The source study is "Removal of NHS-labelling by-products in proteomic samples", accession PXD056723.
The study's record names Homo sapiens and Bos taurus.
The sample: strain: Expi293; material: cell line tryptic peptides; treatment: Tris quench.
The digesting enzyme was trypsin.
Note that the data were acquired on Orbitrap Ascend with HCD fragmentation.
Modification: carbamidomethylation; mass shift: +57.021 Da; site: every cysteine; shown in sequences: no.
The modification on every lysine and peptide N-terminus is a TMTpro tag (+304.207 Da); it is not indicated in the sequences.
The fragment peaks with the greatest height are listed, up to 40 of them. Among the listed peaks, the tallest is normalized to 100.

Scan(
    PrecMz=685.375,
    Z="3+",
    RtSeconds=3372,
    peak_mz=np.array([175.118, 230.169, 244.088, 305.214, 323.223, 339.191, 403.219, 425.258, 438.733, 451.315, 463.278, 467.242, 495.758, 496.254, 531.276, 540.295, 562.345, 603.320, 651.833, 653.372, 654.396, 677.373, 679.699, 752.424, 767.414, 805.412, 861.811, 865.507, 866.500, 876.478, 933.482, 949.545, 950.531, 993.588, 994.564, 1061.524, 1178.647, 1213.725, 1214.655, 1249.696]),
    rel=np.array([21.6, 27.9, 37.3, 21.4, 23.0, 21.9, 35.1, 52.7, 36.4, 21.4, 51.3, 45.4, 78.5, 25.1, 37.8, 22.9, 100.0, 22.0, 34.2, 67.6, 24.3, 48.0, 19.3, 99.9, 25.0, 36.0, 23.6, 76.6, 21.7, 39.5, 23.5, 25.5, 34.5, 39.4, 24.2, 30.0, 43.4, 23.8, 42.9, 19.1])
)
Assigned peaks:
175.118 → y1
425.258 → y3
540.295 → y4
653.372 → y5
752.424 → y6
865.507 → y7
993.588 → y8
1178.647 → y11
1249.696 → y12
463.278 → b2
562.345 → b3
677.373 → b4
876.478 → b6
933.482 → b7
679.699 → precursor-NH3³⁺
305.214 → cleaved tag
Likeliest peptide: SAVDQAGGAQIVIDHLR - 99%
Monoisotopic mass: 2053.1241 Da; Bond coverage: 13 of 16; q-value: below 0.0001; Protein: Rap1 GTPase-GDP dissociation stimulator 1 (RAP1GDS1, P52306); Protein positions: 125-141; Protein's organism: Homo sapiens; Measured neutral mass: 2053.103 Da